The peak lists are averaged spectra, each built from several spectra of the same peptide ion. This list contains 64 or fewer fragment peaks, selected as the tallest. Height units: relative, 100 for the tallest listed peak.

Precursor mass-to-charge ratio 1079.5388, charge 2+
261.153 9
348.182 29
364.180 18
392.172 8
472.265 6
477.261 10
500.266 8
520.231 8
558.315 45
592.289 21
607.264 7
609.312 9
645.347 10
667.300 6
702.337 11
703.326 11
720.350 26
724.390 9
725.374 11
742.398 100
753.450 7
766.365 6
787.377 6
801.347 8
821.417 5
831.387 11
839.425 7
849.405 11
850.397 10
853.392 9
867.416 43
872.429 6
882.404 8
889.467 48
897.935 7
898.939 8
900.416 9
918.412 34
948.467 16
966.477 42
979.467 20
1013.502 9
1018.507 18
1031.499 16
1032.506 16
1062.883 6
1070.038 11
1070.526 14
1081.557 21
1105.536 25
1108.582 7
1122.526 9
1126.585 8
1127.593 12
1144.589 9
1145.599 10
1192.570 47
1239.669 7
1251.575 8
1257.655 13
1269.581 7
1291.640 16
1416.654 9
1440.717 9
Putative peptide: SIYLDQFVSSEFPSPISNK (99%)
Modified residues: none; Molecular formula: C99H148N22O32; Theoretical neutral mass: 2157.0630 Da; Bond coverage: 15 of 18
Assignments: 261.153 [y2+ +NK], 348.182 [y3+ +S], 558.315 [y5+ +PI], 645.347 [y6+ +S], 742.398 [y7+ +P], 889.467 [y8+ +F], 1018.507 [y9+ +E], 1105.536 [y10+ +S], 1192.570 [y11+ +S], 1291.640 [y12+ +V], 897.935 [y16++], 979.467 [y17++ +Y], 364.180 [b3+ +SIY], 477.261 [b4+ +L], 592.289 [b5+ +D], 720.350 [b6+ +Q], 867.416 [b7+ +F], 966.477 [b8+ +V], 1269.581 [b11+ +SSE], 1416.654 [b12+ +F], 724.390 [y7-H2O+], 725.374 [y7-NH3+], 872.429 [y8-NH3+], 702.337 [b6-H2O+], 703.326 [b6-NH3+], 849.405 [b7-H2O+], 850.397 [b7-NH3+], 948.467 [b8-H2O+], 1122.526 [b10-H2O+], 1251.575 [b11-H2O+], 839.425 [a7+], 1070.526 [p-H2O++], 392.172 [int. YLD], 520.231 [int. YLDQ]

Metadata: The analysed material came from Zea mays. MS/MS fragmentation: CID.